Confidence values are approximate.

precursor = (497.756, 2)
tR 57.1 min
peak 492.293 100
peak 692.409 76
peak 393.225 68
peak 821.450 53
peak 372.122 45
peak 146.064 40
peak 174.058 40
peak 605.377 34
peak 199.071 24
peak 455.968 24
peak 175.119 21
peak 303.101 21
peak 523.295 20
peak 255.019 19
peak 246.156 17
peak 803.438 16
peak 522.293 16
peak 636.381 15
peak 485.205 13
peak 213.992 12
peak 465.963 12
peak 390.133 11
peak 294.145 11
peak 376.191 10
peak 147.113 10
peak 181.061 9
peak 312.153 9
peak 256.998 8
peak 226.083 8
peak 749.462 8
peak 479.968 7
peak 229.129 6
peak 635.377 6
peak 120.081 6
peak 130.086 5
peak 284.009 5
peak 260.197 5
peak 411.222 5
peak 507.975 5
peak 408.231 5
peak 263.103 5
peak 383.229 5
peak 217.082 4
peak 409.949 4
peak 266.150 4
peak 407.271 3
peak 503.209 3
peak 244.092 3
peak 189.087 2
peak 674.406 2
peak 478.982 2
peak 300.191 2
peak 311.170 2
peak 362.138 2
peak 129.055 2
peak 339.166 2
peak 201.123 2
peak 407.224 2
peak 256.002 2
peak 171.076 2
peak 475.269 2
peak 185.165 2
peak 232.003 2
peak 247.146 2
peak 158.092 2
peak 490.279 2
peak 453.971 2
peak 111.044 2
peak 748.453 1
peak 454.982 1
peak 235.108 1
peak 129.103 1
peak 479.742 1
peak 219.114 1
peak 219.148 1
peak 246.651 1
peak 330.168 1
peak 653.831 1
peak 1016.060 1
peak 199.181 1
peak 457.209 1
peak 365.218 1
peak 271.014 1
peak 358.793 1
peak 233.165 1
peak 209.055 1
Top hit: [+42.0106]-MESLVFAR
Probability correct: 99%
Competing matches: none
Formula: C44H71N11O13S | Protein's organism: Homo sapiens | Order taken from the database: none
Peak labels:
* 120.08 = F immonium
* 146.06 = a1
* 158.09 = y1-NH3
* 174.06 = b1
* 175.12 = y1
* 189.09 = internal-ES-CO
* 199.07 = internal-ES-H2O
* 201.12 = internal-SL
* 217.08 = internal-ES
* 219.11 = internal-FA
* 219.15 = internal-VF-CO
* 229.13 = y2-NH3
* 246.16 = y2
* 246.65 = y4++
* 247.15 = internal-VF
* 300.19 = internal-SLV
* 303.10 = b2
* 312.15 = internal-ESL-H2O
* 330.17 = internal-ESL
* 362.14 = a3
* 372.12 = b3-H2O
* 390.13 = b3
* 393.23 = y3
* 475.27 = y4-NH3
* 485.21 = b4-H2O
* 492.29 = y4
* 605.38 = y5
* 692.41 = y6
* 803.44 = y7-H2O
* 821.45 = y7

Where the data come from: organism=Homo sapiens. Protease used: trypsin. Fragmentation: HCD.